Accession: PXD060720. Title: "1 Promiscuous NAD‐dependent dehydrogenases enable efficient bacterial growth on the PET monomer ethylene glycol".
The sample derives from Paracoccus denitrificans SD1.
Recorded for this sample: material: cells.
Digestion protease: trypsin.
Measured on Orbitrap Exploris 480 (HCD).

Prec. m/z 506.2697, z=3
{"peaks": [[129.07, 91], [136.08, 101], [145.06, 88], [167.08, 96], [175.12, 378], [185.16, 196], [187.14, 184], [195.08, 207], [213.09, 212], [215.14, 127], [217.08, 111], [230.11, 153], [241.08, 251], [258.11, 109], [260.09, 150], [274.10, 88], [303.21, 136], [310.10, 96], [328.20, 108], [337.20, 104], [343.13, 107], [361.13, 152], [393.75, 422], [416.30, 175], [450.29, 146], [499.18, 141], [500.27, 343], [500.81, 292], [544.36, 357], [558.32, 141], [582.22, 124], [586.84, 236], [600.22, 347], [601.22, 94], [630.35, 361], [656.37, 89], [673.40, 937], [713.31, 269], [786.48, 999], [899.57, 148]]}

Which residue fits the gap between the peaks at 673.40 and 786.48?
Taking the difference yields 113.08, in agreement with leucine or isoleucine (L/I), residue mass 113.08.

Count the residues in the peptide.
Its length is 13 residues.

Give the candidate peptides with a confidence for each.
QESGDTIIEQLKR (high)

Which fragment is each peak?
786.48 y6 | 673.40 y5 | 393.75 y6^2+ | 175.12 y1 | 630.35 y11^2+ | 544.36 y4 | 600.22 b6-H2O | 500.27 p-H2O^3+ | 500.81 y8^2+ | 713.31 b7-H2O | 241.08 b2-NH3 | 586.84 y10^2+ | 187.14 internal TI-CO | 416.30 y3 | 230.11 a2 | 361.13 internal SGDT | 260.09 internal SGD | 899.57 y7 | 450.29 y7^2+ | 558.32 y9^2+ | 499.18 b5-H2O | 303.21 y2 | 215.14 internal TI | 217.08 internal ES | 258.11 b2 | 328.20 y5-H2O^2+ | 337.20 y5^2+ | 656.37 y5-NH3 | 274.10 internal ESG | 145.06 internal SG